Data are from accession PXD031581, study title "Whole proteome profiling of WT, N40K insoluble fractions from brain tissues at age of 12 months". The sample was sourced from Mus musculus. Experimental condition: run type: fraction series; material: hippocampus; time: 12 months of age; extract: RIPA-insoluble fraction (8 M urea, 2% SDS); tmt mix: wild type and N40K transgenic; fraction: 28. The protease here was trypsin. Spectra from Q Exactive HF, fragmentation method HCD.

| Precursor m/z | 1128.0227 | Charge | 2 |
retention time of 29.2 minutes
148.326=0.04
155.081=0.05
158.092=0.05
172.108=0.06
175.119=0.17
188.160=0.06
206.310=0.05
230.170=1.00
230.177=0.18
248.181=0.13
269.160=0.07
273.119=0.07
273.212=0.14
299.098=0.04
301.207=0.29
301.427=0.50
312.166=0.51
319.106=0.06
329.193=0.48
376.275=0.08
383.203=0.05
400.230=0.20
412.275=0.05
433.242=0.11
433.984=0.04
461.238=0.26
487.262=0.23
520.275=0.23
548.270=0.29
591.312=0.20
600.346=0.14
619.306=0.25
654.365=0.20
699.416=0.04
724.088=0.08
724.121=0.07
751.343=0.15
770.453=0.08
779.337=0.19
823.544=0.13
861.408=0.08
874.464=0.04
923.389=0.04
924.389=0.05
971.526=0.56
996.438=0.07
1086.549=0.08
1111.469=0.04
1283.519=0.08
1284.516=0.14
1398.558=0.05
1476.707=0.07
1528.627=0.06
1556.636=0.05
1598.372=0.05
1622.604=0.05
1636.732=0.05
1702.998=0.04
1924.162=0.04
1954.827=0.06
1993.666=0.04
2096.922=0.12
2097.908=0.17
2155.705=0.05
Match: (tmt)-AC(cam)SAC(cam)SGTSGDNSAVISAPGR selected as M+1
Confidence: weak, 45%
Also possible: (tmt)-AC(cam)SAC(cam)SGTSGDN(deam)SAVISAPGR [very weak, 5%]
A deamidated peptide is hard to tell from a heavier isotope of the unmodified one.
Observed mass: 2254.031 Da (M+1 peak)
Ion assignments, taking the likeliest candidate: 155.081 is int. PG; 158.092 is y1-NH3; 175.119 is y1; 230.170 is cleaved tag; 273.119 is int. NSA; 273.212 is a1; 301.207 is b1; 312.166 is y3-NH3; 319.106 is int. C(cam)SA; 329.193 is y3; 383.203 is y4-NH3; 400.230 is y4; 433.242 is a2; 461.238 is b2; 487.262 is y5; 520.275 is a3; 548.270 is b3; 591.312 is a4; 600.346 is y6; 619.306 is b4; 699.416 is y7; 751.343 is a5; 770.453 is y8; 779.337 is b5; 923.389 is b7; 924.389 is b7+i; 971.526 is y10; 1086.549 is y11; 1111.469 is b9; 1283.519 is b11; 1284.516 is b11+i